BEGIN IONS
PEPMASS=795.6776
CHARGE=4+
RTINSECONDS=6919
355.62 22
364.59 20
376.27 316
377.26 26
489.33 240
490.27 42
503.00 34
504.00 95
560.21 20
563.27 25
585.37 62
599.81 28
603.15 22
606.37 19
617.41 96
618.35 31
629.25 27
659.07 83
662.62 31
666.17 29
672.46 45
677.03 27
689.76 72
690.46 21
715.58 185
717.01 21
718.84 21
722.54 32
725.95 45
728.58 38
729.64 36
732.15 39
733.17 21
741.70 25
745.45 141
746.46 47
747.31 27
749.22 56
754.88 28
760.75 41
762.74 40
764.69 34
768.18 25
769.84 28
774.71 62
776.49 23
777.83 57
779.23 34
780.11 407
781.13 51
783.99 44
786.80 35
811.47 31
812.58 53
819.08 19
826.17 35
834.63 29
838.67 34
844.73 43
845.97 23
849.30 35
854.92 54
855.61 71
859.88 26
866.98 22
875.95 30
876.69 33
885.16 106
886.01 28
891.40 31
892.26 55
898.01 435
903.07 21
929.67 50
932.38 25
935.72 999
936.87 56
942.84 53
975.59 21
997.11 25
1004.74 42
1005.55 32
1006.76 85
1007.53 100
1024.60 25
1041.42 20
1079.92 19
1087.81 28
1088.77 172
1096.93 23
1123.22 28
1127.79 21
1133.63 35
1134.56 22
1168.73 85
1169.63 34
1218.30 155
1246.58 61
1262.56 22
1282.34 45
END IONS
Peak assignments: y1 at 376.27, y2 at 489.33, y3 at 617.41, y4 at 745.45, b7²⁺ at 504.00, b9²⁺ at 659.07, b10²⁺ at 715.58, b11²⁺ at 780.11, b13²⁺ at 885.16, b15²⁺ at 1007.53, b16²⁺ at 1088.77, b17²⁺ at 1168.73, b18²⁺ at 1218.30, b20³⁺ at 898.01, b21³⁺ at 935.72, b5-H2O at 776.49, y1 iso1 at 377.26, y2 iso1 at 490.27, y3 iso1 at 618.35, y4 iso1 at 746.46
Candidate peptides:
  K(tmt)HGLEVIYM(ox)IEPIDEYC(cam)VQQLK(tmt) | 0.70
  (tmt)-KHGLEVIYM(ox)IEPIDEYC(cam)VQQLK(tmt) | 0.30
Positional isomers that this scan does not fully resolve.
Source protein: Heat shock protein HSP 90-alpha (HSP90AA1, P07900); Residues: 513-534; Measured neutral mass: 3178.681 Da

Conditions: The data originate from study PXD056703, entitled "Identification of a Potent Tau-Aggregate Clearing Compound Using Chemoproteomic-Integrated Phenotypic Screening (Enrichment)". Taxon: Homo sapiens. Sample conditions: strain: SH-SY5Y; material: cell lysate; extract: streptavidin enrichment of probe-labelled proteins. Digest: trypsin. Spectra were acquired by CID fragmentation; the instrument was Orbitrap Fusion Lumos. The fragment scans are low resolution (about ±0.5 m/z).